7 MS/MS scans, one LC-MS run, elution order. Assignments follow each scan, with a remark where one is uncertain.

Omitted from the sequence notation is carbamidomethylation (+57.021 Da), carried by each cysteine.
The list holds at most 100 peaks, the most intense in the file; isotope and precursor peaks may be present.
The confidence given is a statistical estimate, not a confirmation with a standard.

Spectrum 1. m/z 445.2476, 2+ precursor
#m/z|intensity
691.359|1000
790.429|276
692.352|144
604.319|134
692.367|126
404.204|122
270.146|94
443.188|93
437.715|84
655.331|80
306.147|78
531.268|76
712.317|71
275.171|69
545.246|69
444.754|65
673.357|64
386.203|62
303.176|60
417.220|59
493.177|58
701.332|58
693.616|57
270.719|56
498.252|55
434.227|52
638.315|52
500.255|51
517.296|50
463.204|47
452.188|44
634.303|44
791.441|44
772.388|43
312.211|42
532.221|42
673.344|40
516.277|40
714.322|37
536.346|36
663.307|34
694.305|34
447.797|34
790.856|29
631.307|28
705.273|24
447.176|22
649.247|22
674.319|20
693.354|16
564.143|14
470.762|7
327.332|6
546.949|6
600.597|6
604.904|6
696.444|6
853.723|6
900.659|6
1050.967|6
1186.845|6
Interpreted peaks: 275.171 y2, 386.203 y3-18, 517.296 y4, 673.357 y6-18, 691.359 y6, 692.367 y6 iso1, 790.429 y7
Sequence: VVSSIEQK, probable, 95%

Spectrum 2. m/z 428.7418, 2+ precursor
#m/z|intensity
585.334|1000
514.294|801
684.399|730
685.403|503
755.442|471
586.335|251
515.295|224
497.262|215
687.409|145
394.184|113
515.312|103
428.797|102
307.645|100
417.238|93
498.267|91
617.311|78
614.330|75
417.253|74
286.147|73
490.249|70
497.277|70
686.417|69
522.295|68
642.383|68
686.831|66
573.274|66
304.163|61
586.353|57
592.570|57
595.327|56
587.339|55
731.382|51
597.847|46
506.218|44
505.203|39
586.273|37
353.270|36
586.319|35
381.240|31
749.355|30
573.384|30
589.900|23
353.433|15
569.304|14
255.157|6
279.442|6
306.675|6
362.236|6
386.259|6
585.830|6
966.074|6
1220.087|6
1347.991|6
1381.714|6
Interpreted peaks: 286.147 y2-18, 304.163 y2, 417.253 y3, 497.277 y4-17, 514.294 y4, 515.295 y4 iso1, 585.334 y5, 684.399 y6, 685.403 y6 iso1, 755.442 y7
Sequence: TAVAPIER, probable, 95%

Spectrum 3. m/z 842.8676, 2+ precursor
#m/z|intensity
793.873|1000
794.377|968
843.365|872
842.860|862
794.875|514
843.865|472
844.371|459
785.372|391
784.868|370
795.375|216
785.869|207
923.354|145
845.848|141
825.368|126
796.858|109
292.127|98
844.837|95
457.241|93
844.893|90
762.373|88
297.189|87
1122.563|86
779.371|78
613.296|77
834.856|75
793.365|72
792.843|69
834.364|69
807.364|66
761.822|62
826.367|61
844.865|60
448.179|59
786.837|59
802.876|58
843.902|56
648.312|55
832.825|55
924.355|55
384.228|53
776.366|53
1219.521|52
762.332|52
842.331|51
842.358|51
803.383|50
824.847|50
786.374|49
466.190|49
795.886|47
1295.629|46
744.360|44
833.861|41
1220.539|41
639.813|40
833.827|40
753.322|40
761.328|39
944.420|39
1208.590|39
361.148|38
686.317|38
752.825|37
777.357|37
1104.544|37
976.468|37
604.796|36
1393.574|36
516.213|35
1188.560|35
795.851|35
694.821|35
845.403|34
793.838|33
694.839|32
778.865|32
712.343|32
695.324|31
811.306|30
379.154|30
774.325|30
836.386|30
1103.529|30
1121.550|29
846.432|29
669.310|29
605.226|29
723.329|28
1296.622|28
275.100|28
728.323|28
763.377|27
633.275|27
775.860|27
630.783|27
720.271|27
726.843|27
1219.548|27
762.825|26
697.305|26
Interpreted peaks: 275.100 b2-17, 292.127 b2, 297.189 internal PAK, 361.148 b3-18, 379.154 b3, 448.179 b4-18, 457.241 y3, 466.190 b4, 604.796 y11-98^2, 613.296 y5-98, 648.312 y12-98^2, 697.305 y12^2, 712.343 y13-98^2, 728.323 y6-98, 744.360 b7-18, 752.825 y13-17^2, 753.322 y13-17^2 iso1, 761.328 y13^2, 762.373 b7, 763.377 b7 iso1, 793.873 precursor-98^2, 794.377 precursor-98^2 iso1, 794.875 precursor-98^2 iso2, 795.375 precursor-98^2 iso3, 825.368 y7-98, 826.367 y7-98 iso1, 833.861 precursor-18^2, 834.364 precursor-17^2, 842.860 precursor^2, 843.365 precursor^2 iso1, 843.865 precursor^2 iso2, 844.371 precursor^2 iso3, 923.354 y7, 924.355 y7 iso1, 1121.550 y10-98, 1208.590 y11-98, 1219.548 y10, 1295.629 y12-98, 1296.622 y12-98 iso1, 1393.574 y12
Sequence: YQSSPAKPDSS[Phospho]FYK, likely, 70%; YQSSPAKPDS[Phospho]SFYK, unlikely, 25%

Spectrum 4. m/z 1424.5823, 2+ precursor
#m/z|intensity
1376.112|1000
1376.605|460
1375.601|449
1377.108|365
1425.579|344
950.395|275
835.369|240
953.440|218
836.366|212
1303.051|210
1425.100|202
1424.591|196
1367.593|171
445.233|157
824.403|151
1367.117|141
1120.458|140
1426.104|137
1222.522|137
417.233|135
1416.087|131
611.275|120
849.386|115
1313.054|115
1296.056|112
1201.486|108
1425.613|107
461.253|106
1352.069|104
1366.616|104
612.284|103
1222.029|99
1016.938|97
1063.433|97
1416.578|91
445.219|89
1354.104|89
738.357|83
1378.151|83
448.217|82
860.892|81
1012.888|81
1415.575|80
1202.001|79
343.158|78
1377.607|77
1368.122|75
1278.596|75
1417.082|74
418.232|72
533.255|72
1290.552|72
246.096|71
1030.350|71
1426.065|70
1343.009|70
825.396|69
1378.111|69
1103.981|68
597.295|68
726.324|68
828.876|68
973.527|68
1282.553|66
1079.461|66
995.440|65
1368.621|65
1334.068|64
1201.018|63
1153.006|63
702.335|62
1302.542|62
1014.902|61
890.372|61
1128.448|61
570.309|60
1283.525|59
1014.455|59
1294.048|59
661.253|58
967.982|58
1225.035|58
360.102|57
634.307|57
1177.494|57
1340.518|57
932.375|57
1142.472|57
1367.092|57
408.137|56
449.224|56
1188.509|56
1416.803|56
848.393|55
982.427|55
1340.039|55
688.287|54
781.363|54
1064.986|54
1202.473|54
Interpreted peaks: 343.158 internal EVN, 417.233 a4, 418.232 a4 iso1, 445.233 b4, 448.217 y3, 611.275 y4, 702.335 b7-18, 824.403 y6, 835.369 b8, 836.366 b8 iso1, 932.375 b9-18, 950.395 b9, 953.440 y7, 1012.888 b18^2, 1177.494 b12-98, 1202.473 y20^2, 1222.029 y21-98^2, 1222.522 y21-98^2 iso1, 1290.552 y22-98^2, 1294.048 b22^2, 1302.542 b23-98^2, 1343.009 b23-17^2, 1375.601 precursor-98^2, 1376.112 precursor-98^2 iso1, 1376.605 precursor-98^2 iso2, 1377.108 precursor-98^2 iso3, 1415.575 precursor-18^2, 1416.087 precursor-18^2 iso1, 1416.578 precursor-18^2 iso2, 1417.082 precursor-18^2 iso3, 1424.591 precursor^2, 1425.100 precursor^2 iso1, 1425.613 precursor^2 iso2, 1426.104 precursor^2 iso3
Sequence: IGHHSTSDDS[Phospho]SAYRSVDEVNYWDK, possible, 40%; IGHHSTSDDSSAYRS[Phospho]VDEVNYWDK, unlikely, 35%; IGHHSTSDDSS[Phospho]AYRSVDEVNYWDK, unlikely, 20%

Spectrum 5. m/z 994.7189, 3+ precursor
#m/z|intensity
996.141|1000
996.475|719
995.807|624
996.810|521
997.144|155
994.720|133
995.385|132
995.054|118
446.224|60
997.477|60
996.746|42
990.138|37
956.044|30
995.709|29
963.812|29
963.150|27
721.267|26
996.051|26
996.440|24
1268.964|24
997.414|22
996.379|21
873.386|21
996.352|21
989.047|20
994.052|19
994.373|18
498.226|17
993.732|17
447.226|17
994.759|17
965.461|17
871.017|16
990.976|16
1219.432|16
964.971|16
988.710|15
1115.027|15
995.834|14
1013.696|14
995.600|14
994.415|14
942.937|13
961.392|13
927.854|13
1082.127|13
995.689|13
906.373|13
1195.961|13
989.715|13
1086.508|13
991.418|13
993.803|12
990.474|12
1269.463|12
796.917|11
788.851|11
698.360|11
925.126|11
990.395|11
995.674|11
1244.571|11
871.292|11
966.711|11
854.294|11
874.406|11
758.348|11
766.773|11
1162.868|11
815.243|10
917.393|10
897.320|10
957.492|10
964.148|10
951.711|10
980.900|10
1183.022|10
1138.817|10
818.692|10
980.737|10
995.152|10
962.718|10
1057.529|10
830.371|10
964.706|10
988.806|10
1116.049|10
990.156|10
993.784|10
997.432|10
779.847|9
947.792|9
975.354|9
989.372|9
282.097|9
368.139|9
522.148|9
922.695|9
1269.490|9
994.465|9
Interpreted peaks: 446.224 y4, 447.226 y4 iso1, 721.267 b6, 779.847 y14-17^2, 897.320 b15^2, 917.393 y16^2, 922.695 y24^3, 988.710 precursor-18^3, 989.047 precursor-18^3 iso1, 989.372 precursor-18^3 iso2, 989.715 precursor-18^3 iso3, 994.720 precursor^3, 995.054 precursor^3 iso1, 995.385 precursor^3 iso2, 1195.961 y21^2, 1219.432 b21^2, 1268.964 b22^2, 1269.463 b22^2 iso1
Sequence: DTM[Oxidation]DLESS[Phospho]SSEEEKEDDDDALVPDSK, unlikely, 30%; DTM[Oxidation]DLES[Phospho]SSSEEEKEDDDDALVPDSK, unlikely, 25%; DTM[Oxidation]DLESSS[Phospho]SEEEKEDDDDALVPDSK, unlikely, 20%; DTM[Oxidation]DLESSSS[Phospho]EEEKEDDDDALVPDSK, unlikely, 15%

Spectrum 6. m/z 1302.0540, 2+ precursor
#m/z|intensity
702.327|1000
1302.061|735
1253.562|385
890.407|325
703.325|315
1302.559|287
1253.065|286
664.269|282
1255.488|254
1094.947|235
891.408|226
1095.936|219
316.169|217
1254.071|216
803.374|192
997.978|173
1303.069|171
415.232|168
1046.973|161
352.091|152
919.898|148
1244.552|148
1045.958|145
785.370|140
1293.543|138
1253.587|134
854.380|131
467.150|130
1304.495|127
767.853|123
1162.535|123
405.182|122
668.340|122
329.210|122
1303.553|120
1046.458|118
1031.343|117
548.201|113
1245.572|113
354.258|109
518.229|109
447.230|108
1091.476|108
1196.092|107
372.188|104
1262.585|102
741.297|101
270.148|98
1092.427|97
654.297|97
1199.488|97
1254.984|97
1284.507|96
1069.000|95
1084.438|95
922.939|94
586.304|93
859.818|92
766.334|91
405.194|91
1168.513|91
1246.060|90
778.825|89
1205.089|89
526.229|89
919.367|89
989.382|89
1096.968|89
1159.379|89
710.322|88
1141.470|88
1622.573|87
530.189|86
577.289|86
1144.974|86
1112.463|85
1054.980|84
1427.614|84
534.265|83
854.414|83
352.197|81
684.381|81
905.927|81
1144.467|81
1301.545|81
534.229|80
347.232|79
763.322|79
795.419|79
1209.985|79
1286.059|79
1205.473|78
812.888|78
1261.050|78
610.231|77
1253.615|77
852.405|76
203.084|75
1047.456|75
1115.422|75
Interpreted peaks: 203.084 b2, 316.169 b3, 352.091 internal PSS[Phospho], 405.194 y3, 415.232 b4, 534.229 y4, 664.269 internal PSS[Phospho]PSK, 668.340 b7-98, 702.327 y6, 703.325 y6 iso1, 763.322 y13^2, 766.334 b7, 785.370 y7-18, 803.374 y7, 890.407 y8, 891.408 y8 iso1, 1045.958 y19-98^2, 1046.458 y19-98^2 iso1, 1091.476 b20-17^2, 1094.947 y19^2, 1144.467 y20^2, 1144.974 y20^2 iso1, 1253.065 precursor-98^2, 1253.562 precursor-98^2 iso1, 1254.071 precursor-98^2 iso2, 1293.543 precursor-17^2, 1302.061 precursor^2, 1302.559 precursor^2 iso1, 1303.069 precursor^2 iso2
Sequence: AMIVPSS[Phospho]PSKT[Phospho]PEEVSTPAEEEK, possible, 55%; AMIVPSSPS[Phospho]KT[Phospho]PEEVSTPAEEEK, unlikely, 15%; AMIVPS[Phospho]SPSKT[Phospho]PEEVSTPAEEEK, unlikely, 15%; something unlisted, unlikely, 15%

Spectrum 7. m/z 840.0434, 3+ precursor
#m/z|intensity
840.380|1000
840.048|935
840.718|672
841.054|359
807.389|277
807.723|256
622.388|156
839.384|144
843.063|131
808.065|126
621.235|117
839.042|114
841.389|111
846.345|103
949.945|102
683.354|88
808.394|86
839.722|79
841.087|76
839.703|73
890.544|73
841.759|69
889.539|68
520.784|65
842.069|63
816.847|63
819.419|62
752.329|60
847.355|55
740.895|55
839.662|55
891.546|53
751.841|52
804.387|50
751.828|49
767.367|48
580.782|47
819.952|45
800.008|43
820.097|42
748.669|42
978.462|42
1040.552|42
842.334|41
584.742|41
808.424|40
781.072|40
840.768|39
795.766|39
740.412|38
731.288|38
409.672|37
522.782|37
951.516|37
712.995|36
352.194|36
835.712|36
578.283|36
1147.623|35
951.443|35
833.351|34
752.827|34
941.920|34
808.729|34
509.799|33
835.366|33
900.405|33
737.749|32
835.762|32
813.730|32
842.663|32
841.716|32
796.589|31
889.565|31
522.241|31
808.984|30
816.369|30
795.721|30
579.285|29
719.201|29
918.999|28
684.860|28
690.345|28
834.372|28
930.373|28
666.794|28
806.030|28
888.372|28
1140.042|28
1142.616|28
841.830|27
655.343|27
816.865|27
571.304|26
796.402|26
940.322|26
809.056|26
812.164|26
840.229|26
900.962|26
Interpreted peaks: 834.372 precursor-17^3, 840.048 precursor^3, 840.380 precursor^3 iso1, 840.718 precursor^3 iso2, 841.054 precursor^3 iso3
Sequence: YFLQGMGYM[Oxidation]ASSCMTRLSRSR, unlikely, 35%; something unlisted, likely, 65%

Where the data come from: organism=Homo sapiens. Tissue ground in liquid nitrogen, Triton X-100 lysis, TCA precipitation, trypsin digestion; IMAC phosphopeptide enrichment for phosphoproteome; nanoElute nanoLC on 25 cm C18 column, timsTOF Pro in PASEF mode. The protease used was trypsin.